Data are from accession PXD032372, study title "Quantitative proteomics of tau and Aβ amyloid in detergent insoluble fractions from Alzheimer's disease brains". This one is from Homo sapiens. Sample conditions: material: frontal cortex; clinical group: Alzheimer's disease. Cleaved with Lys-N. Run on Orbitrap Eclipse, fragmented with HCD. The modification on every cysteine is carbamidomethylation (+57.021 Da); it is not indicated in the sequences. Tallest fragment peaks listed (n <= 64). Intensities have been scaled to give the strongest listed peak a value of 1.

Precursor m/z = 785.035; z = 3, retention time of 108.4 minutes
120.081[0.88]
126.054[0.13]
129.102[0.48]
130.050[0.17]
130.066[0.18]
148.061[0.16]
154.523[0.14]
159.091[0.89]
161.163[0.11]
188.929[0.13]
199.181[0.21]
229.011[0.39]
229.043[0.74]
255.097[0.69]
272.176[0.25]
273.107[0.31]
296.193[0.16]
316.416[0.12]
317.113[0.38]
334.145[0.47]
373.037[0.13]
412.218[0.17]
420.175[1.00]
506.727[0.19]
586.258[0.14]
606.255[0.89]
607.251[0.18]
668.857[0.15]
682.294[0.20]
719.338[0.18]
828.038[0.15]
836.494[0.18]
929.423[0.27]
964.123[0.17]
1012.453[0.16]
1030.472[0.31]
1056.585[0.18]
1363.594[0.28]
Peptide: (+42.01)-TEFWLISAPGEKTCQQTWE
Confidence in the match: 90%
Molecular formula: C106H153N25O34S | Matched intensity: 53% | Bonds covered: 7 of 18 | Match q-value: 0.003 | Species: Homo sapiens | Measured neutral mass: 2352.083 Da
Explained peaks: b3 at 420.18, b4 at 606.26, imm W at 159.09, imm F at 120.08, b2-H2O at 255.10, y2 at 334.15, b2 at 273.11, y11 at 1363.59, y11^2 at 682.29, b5 at 719.34, y1-H2O at 130.05, internal PGEK at 412.22, y1 at 148.06